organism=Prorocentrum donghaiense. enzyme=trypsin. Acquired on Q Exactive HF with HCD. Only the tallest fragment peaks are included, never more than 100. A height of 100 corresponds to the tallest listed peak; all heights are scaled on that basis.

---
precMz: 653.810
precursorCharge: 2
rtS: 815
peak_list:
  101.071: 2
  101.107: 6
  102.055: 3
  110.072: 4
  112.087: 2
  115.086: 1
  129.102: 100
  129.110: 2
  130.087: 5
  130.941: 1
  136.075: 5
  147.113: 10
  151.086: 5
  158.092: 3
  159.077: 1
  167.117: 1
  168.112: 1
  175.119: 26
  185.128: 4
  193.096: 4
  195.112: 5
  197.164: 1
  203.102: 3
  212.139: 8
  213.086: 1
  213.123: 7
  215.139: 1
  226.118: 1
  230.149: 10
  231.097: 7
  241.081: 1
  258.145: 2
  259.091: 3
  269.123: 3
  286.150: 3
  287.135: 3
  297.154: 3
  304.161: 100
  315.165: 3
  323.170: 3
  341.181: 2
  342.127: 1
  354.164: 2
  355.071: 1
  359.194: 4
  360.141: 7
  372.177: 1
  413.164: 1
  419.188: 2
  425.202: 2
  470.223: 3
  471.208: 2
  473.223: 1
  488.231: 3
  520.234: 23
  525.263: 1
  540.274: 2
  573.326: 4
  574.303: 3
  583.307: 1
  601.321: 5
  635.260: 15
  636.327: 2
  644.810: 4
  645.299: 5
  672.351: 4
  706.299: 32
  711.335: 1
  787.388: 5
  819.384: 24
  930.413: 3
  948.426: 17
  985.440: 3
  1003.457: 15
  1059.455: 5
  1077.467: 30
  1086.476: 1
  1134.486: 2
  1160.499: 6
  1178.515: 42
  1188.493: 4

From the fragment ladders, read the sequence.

At charge 2+, a precursor m/z of 653.810 gives a neutral mass of 1305.605 Da.

y series read C-terminus first; origin at water plus a proton (19.018):
y1 175.119: +156.101 = R
y2 304.161: +129.042 = E
y3 419.188: +115.027 = D
y4 520.234: +101.046 = T
y5 635.260: +115.026 = D
y6 706.299: +71.039 = A
y7 819.384: +113.085 = L/I
y8 948.426: +129.042 = E
y9 1077.467: +129.041 = E
y10 1178.515: +101.048 = T
MH+ exceeds the last y ion by 128.10, corresponding to K

b series, read from the N-terminus, starting from a proton (1.007):
b2 230.149: +229.142 = a mass that would fit K + T
b3 359.194: +129.045 = E
b4 488.231: +129.037 = E
b5 601.321: +113.090 = L/I
b6 672.351: +71.030 = A
b7 787.388: +115.037 = D
b9 1003.457: +216.069 = a mass that would fit D + T, or E + S
What is left from the last b ion to MH+ less water: 285.15 = a mass that would fit E + R, or V + W

Match: KTEELADTDER, calculated mass 1305.605 Da. The steps do not tell L from I, so the letters chosen there are not shown by the ladders.

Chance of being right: 99%
Interpreted peaks: {"y1": 175.119, "y2": 304.161, "y3": 419.188, "y4": 520.234, "y5": 635.260, "y6": 706.299, "y7": 819.384, "y8": 948.426, "y9": 1077.467, "y10": 1178.515, "b2": 230.149, "b3": 359.194, "b4": 488.231, "b5": 601.321, "b6": 672.351, "b7": 787.388, "b9": 1003.457, "y1-NH3": 158.092, "y2-H2O": 286.150, "y2-NH3": 287.135, "y8-H2O": 930.413, "y9-H2O": 1059.455, "y10-H2O": 1160.499, "b2-H2O": 212.139, "b2-NH3": 213.123, "b3-H2O": 341.181, "b4-H2O": 470.223, "b4-NH3": 471.208, "b5-H2O": 583.307, "b9-H2O": 985.440, "a1": 101.107, "a5": 573.326, "precursor-H2O(2+)": 644.810, "precursor-NH3(2+)": 645.299, "LA internal": 185.128, "TE-CO internal": 203.102, "TE-H2O internal": 213.086, "TE internal": 231.097, "EE-H2O internal": 241.081, "EE internal": 259.091, "TEE-H2O internal": 342.127, "EEL-H2O internal": 354.164, "TEE internal": 360.141, "EEL internal": 372.177, "TEEL internal": 473.223, "imm E": 102.055, "imm R-NH3": 112.087}